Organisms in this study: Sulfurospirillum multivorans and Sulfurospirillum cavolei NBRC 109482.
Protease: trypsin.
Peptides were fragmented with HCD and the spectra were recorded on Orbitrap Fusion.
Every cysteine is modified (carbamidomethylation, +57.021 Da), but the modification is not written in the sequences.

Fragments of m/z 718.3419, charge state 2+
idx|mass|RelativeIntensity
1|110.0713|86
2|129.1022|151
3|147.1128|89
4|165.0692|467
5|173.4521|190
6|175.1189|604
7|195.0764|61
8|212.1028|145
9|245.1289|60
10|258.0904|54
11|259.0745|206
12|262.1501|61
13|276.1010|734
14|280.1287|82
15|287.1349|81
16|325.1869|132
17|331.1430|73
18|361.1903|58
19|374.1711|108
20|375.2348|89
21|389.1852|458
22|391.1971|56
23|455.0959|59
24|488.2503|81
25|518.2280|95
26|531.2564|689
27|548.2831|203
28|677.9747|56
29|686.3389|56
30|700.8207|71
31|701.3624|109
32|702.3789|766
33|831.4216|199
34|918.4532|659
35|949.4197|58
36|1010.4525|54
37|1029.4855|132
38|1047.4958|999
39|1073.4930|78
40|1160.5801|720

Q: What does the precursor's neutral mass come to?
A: Neutral mass = 2 × (m/z − 1.00728) = 1434.669 Da.

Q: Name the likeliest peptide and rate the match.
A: M[+15.9949]QIESEPTELSR, probability 0.99

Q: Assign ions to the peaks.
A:
m/z 175.1189: y1
m/z 262.1501: y2
m/z 375.2348: y3
m/z 702.3789: y6
m/z 831.4216: y7
m/z 918.4532: y8
m/z 1047.4958: y9
m/z 1160.5801: y10
m/z 276.1010: b2
m/z 389.1852: b3
m/z 518.2280: b4
m/z 1029.4855: y9-H2O
m/z 212.1028: b2-CH4SO
m/z 258.0904: b2-H2O
m/z 259.0745: b2-NH3
m/z 325.1869: b3-CH4SO
m/z 361.1903: a3
m/z 686.3389: prec-CH4SO++